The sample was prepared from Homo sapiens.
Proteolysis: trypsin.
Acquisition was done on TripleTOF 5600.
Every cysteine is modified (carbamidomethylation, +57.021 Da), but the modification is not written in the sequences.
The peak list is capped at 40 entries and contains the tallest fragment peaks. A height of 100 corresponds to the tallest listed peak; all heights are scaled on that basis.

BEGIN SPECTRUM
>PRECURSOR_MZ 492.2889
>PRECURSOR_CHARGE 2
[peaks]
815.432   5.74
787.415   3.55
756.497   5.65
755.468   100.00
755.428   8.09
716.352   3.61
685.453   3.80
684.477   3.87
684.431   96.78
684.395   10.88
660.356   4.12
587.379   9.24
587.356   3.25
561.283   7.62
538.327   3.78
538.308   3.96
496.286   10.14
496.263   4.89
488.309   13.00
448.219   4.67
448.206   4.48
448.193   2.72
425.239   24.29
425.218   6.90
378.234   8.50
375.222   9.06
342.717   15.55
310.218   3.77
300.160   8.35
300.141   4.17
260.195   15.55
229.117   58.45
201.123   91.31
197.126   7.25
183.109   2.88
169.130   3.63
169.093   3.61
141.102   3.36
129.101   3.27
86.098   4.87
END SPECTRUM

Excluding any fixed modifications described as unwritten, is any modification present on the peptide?
Nope.

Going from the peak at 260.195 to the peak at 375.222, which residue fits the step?
The peaks are 115.027 apart, matching aspartate (D) with residue mass 115.027.

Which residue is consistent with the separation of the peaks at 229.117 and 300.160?
The separation is 71.043, consistent with alanine (A) at residue mass 71.037.

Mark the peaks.
y2 at 260.195, y3 at 375.222, y4 at 488.309, y5 at 587.379, y6 at 684.431, y6(2+) at 342.717, y7 at 755.468, y7(2+) at 378.234, b2 at 229.117, b3 at 300.160, b5 at 496.286, y1-18 at 129.101, a2 at 201.123, int. PVLD at 425.239, int. PVLDL at 538.327, immonium L/I at 86.098

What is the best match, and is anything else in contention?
{"DIAPVLDLK": "near certain"}

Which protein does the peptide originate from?
LINE-1 type transposase domain-containing protein 1 (L1TD1, Q5T7N2), residues 36 to 44.